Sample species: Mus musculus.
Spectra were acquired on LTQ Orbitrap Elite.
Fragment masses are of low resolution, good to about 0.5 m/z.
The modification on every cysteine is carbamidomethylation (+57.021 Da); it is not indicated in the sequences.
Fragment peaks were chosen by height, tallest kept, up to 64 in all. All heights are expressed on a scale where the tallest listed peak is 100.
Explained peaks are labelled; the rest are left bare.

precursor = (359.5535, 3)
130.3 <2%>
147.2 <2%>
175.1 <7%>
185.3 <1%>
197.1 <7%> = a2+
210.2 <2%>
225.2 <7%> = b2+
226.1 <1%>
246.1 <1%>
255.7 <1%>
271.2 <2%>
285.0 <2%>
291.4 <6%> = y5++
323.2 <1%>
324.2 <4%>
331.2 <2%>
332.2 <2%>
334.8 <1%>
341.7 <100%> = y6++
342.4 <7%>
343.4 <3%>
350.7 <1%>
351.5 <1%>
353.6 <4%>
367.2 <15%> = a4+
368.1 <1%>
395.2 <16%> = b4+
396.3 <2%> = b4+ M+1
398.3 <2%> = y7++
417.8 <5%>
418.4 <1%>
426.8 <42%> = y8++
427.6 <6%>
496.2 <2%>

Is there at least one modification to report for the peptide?
Yep: dehydration on the N-terminus.

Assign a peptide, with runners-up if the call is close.
(-h2o)-ELGITALHIK
Confidence: 99%
Other contenders: nothing close

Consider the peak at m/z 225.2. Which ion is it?
Ion: b2+. m/z: 225.2. Corresponds to the first 2 residues (EL), charge 1+.

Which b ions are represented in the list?
b2 and b4.

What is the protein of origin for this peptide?
Small ribosomal subunit protein uS11 (Rps14, P62264), residues 87 to 96.